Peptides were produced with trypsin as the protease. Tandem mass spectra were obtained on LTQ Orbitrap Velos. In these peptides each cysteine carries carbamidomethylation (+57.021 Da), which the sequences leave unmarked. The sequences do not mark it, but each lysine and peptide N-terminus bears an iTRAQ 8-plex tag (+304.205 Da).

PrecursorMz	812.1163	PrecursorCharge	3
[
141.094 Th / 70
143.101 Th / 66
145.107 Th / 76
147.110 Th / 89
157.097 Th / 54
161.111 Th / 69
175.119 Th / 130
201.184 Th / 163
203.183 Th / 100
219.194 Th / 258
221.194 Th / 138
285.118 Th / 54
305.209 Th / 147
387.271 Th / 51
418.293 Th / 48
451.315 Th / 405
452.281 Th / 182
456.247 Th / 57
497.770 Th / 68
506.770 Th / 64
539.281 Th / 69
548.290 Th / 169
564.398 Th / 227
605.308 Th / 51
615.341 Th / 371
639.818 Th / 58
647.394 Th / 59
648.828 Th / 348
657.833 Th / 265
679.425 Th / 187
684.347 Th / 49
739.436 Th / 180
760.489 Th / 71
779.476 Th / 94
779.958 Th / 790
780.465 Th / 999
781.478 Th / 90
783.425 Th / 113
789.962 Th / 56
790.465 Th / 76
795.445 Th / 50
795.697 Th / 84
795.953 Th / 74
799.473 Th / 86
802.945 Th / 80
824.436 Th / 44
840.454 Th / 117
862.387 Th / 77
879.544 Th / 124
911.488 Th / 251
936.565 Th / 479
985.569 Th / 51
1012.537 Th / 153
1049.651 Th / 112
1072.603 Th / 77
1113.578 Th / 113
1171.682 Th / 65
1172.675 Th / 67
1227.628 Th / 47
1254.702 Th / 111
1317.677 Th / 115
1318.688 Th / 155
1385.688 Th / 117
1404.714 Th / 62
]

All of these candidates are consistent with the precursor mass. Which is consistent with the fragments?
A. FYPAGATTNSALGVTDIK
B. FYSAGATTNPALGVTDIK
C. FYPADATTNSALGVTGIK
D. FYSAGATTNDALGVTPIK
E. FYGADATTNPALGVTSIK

Option: A; peptide: FYPAGATTNSALGVTDIK.

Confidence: confident, 99%
Fragment annotation: 451.315 -> y1; 564.398 -> y2; 679.425 -> y3; 780.465 -> y4; 879.544 -> y5; 936.565 -> y6; 1049.651 -> y7; 452.281 -> b1; 615.341 -> b2; 783.425 -> b4; 840.454 -> b5; 911.488 -> b6; 1012.537 -> b7; 1113.578 -> b8; 1227.628 -> b9; 1385.688 -> b11; 157.097 -> internal GV; 305.209 -> whole tag